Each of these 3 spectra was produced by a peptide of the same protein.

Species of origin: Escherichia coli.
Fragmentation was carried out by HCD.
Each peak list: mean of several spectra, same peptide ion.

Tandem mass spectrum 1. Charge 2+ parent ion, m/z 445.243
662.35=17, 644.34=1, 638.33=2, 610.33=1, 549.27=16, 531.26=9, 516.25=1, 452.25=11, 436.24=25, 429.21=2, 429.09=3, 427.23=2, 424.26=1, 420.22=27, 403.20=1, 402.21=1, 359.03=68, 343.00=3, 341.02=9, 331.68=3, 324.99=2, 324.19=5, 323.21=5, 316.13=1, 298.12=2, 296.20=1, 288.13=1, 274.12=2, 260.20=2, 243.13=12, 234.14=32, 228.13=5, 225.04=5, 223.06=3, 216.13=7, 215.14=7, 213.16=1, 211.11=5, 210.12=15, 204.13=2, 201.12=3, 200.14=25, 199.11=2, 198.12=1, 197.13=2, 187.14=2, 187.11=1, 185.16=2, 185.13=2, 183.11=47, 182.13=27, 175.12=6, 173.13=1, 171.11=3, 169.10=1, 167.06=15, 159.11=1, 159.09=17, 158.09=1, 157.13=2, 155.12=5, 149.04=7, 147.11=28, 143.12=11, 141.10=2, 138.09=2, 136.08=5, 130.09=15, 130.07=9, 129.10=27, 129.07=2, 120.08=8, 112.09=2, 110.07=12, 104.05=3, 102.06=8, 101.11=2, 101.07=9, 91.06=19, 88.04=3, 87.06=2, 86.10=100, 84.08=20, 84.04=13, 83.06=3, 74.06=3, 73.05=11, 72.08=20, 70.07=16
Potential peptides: {"QVLEWSK": "very high, 99%"}
Marked peaks:
147.11 → y1
234.14 → y2
420.22 → y3
549.27 → y4
662.35 → y5
331.68 → y5++
228.13 → b2
129.10 → y1-H2O
130.09 → y1-NH3
216.13 → y2-H2O
402.21 → y3-H2O
403.20 → y3-NH3
531.26 → y4-H2O
644.34 → y5-H2O
210.12 → b2-H2O
211.11 → b2-NH3
323.21 → b3-H2O
324.19 → b3-NH3
452.25 → b4-H2O
638.33 → b5-H2O
101.07 → a1
200.14 → a2
436.24 → parent-H2O++
185.16 → internal VL-CO
213.16 → internal VL
215.14 → internal LE-CO
243.13 → internal LE
274.12 → internal WS
288.13 → internal EW-CO
298.12 → internal EW-H2O
316.13 → internal EW
429.21 → internal LEW
516.25 → internal LEWS
72.08 → V immonium
84.04 → E-H2O immonium
84.08 → K-NH3 immonium
86.10 → L/I immonium
101.11 → K immonium
102.06 → E immonium
159.09 → W immonium

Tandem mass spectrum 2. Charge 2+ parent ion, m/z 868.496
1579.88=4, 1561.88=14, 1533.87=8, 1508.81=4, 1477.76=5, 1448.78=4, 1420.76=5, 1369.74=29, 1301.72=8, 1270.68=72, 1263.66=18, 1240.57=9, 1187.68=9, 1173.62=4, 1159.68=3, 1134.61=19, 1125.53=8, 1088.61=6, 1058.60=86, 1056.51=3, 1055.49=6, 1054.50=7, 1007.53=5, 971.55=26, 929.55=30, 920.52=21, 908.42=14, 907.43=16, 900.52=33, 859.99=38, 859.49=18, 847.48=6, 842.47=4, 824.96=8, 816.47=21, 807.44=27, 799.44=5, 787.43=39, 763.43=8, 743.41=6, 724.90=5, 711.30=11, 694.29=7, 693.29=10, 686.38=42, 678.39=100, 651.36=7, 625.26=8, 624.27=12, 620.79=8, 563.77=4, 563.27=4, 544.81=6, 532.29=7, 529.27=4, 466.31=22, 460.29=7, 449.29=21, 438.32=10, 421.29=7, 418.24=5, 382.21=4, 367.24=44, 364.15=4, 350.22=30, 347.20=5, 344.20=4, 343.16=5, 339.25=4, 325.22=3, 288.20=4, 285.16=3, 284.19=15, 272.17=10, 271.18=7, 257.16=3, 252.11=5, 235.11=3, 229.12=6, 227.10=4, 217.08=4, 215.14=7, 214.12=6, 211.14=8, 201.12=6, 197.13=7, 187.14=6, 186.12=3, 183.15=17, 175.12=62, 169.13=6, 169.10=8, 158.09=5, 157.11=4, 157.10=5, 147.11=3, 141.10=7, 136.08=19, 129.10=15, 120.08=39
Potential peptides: {"PIRVPDELPAVNFLR": "very high, 99%"}
Marked peaks:
175.12 → y1
288.20 → y2
816.47 → y7
929.55 → y8
1058.60 → y9
1173.62 → y10
1270.68 → y11
1369.74 → y12
763.43 → y13++
211.14 → b2
367.24 → b3
466.31 → b4
678.39 → b6
807.44 → b7
920.52 → b8
1088.61 → b10
544.81 → b10++
1187.68 → b11
1301.72 → b12
651.36 → b12++
1448.78 → b13
724.90 → b13++
1561.88 → b14
157.11 → y1-H2O
158.09 → y1-NH3
271.18 → y2-NH3
418.24 → y3-NH3
532.29 → y4-NH3
799.44 → y7-NH3
1508.81 → y13-NH3
350.22 → b3-NH3
449.29 → b4-NH3
183.15 → a2
339.25 → a3
438.32 → a4
1159.68 → a11
1533.87 → a14
859.49 → parent-H2O++
859.99 → parent-NH3++
141.10 → internal PA-CO
169.10 → internal PA
169.13 → internal VP-CO
186.12 → internal VN-CO
197.13 → internal VP
214.12 → internal VN
285.16 → internal AVN
382.21 → internal PAVN
529.27 → internal PAVNF
120.08 → F immonium

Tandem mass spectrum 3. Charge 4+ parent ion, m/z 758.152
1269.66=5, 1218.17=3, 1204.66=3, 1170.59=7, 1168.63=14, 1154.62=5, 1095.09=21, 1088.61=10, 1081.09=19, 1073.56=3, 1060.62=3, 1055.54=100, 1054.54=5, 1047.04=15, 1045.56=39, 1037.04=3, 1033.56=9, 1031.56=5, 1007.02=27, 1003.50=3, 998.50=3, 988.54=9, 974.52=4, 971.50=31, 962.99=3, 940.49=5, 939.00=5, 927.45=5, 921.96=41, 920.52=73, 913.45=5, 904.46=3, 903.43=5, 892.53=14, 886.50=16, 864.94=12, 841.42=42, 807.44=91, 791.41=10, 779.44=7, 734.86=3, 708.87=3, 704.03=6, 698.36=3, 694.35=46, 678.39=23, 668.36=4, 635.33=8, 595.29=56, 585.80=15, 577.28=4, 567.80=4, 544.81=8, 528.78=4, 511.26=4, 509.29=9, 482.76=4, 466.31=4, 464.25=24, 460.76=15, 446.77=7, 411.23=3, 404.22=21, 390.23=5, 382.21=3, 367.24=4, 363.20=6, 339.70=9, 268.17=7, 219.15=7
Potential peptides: {"PIRVPDELPAVNFLREENVFVMTTSR": "very high, 99%"}
Marked peaks:
363.20 → y3
464.25 → y4
595.29 → y5
694.35 → y6
841.42 → y7
940.49 → y8
1054.54 → y9
734.86 → y12++
791.41 → y13++
864.94 → y14++
921.96 → y15++
971.50 → y16++
1007.02 → y17++
1055.54 → y18++
704.03 → y18+++
367.24 → b3
466.31 → b4
678.39 → b6
339.70 → b6++
807.44 → b7
404.22 → b7++
920.52 → b8
460.76 → b8++
509.29 → b9++
1088.61 → b10
544.81 → b10++
988.54 → b17++
1045.56 → b18++
1095.09 → b19++
1168.63 → b20++
1218.17 → b21++
577.28 → y5-H2O
913.45 → y15-NH3++
962.99 → y16-NH3++
998.50 → y17-NH3++
1037.04 → b18-NH3++
779.44 → a7
892.53 → a8
1060.62 → a10
268.17 → internal PAV
382.21 → internal PAVN
411.23 → internal ELPA

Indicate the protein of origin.
Homoserine O-succinyltransferase (metAS, P07623).

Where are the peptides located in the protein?
PIRVPDELPAVNFLR (2-16), PIRVPDELPAVNFLREENVFVMTTSR (2-27), QVLEWSK (126-132).

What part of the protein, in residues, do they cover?
Together they cover 33 out of 309 residues (11%).